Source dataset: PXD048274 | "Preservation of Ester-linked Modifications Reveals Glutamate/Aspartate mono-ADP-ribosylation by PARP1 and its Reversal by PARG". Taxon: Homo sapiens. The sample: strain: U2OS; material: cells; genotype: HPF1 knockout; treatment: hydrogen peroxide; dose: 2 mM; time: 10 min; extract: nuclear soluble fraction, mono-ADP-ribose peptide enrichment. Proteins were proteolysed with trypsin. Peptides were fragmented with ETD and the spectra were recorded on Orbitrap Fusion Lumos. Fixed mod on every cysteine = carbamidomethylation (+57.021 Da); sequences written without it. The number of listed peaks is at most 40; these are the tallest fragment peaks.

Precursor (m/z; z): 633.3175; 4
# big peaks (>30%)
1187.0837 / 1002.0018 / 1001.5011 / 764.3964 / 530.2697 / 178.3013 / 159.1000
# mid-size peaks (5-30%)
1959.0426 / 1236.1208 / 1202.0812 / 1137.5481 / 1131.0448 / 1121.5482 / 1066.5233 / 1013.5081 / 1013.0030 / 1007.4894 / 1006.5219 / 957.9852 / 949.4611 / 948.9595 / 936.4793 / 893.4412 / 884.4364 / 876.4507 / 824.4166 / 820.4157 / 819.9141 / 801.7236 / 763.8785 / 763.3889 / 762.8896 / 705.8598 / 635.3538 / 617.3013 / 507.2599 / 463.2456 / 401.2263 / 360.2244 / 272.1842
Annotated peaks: 159.1000 (z1 +R) | 272.1842 (z2 +L) | 401.2263 (z3 +E) | 530.2697 (z4 +E) | 617.3013 (z5 +S) | 1007.4894 (z8 +NIY) | 705.8598 (z11 2+ +FQK) | 884.4364 (z14 2+ +ELD) | 948.9595 (z15 2+ +E) | 1013.0030 (z16 2+ +K) | 360.2244 (c3 +LQT) | 507.2599 (c4 +M[+15.9949]) | 635.3538 (c5 +K) | 764.3964 (c6 +E) | 893.4412 (c7 +E) | 1006.5219 (c8 +L) | 1121.5482 (c9 +D) | 762.8896 (c12 2+ +FQK) | 819.9141 (c13 2+ +N) | 876.4507 (c14 2+ +I) | 957.9852 (c15 2+ +Y) | 1001.5011 (c16 2+ +S) | 1187.0837 (c19 2+ +EEL) | 763.3889 (c6-H) | 820.4157 (c13 2+ iso1) | 949.4611 (z15 2+ iso1) | 1002.0018 (c16 2+ iso1) | 1013.5081 (z16 2+ iso1)
Best match: LQTM[+15.9949]KEELDFQKNIYSEELR (99%)
Mods: oxidation on M4
Molecular formula: C110H176N28O38S
Error: -0.5 ppm
Bond coverage: 15 of 19
Source protein: Prelamin-A/C (LMNA, P02545)
Taxon: Homo sapiens
Precursor neutral mass: 2529.241 Da